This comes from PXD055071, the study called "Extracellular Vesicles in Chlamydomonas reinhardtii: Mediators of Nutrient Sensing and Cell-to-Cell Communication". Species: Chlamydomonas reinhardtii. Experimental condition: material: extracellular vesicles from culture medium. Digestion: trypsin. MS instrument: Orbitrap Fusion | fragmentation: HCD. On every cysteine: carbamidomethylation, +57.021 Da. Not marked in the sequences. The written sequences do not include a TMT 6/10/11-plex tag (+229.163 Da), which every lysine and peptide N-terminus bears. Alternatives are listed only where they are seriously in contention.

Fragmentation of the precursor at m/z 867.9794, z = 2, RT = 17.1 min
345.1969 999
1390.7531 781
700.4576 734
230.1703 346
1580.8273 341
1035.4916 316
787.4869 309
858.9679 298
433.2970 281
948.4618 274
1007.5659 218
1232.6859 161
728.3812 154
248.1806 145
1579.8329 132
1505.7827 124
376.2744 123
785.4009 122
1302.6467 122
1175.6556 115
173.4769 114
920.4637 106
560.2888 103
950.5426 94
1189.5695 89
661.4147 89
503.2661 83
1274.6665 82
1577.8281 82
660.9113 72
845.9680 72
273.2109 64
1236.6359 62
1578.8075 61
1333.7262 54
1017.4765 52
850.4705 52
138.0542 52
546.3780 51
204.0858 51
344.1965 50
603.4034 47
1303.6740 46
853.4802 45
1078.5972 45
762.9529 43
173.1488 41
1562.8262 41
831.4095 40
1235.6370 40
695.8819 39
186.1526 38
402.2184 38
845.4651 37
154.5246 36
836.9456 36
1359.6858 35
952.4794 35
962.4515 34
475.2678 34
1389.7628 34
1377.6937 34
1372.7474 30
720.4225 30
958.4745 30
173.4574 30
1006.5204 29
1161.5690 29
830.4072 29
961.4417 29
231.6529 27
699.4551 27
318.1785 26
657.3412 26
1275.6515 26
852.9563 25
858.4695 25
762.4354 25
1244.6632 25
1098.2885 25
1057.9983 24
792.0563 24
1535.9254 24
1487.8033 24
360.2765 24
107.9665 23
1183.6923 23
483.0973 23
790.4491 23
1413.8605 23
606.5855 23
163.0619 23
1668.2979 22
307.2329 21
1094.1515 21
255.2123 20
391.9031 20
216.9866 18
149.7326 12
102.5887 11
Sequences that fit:
1. N[Deamidated]GTGPAGYSPGIGK | 0.99
Mods: deamidation on N1; Formula: C71[13C]8H125N17[15N]2O24; Share of listed intensity explained: 67%; Source protein: Chlorophyll a-b binding protein, chloroplastic (lhcb5, Q9FEK6); Taxon: Chlamydomonas reinhardtii; Stretches of unproven order: none
Labelled peaks:
b1: 345.1969
y13: 1390.7531
y5: 700.4576
whole tag: 230.1703
b9: 1035.4916
y6: 787.4869
precursor-H2O++: 858.9679
y2: 433.2970
b8: 948.4618
y8: 1007.5659
y11: 1232.6859
b6: 728.3812
y1: 376.2744
b7: 785.4009
b12: 1302.6467
y10: 1175.6556
a8: 920.4637
b4: 560.2888
y7: 950.5426
b11: 1189.5695
b3: 503.2661
y12: 1333.7262
b9-H2O: 1017.4765
y3: 546.3780
y4: 603.4034
y9: 1078.5972
y13++: 695.8819
b2: 402.2184
b13: 1359.6858
a3: 475.2678
y13-H2O: 1372.7474
a11: 1161.5690
b5: 657.3412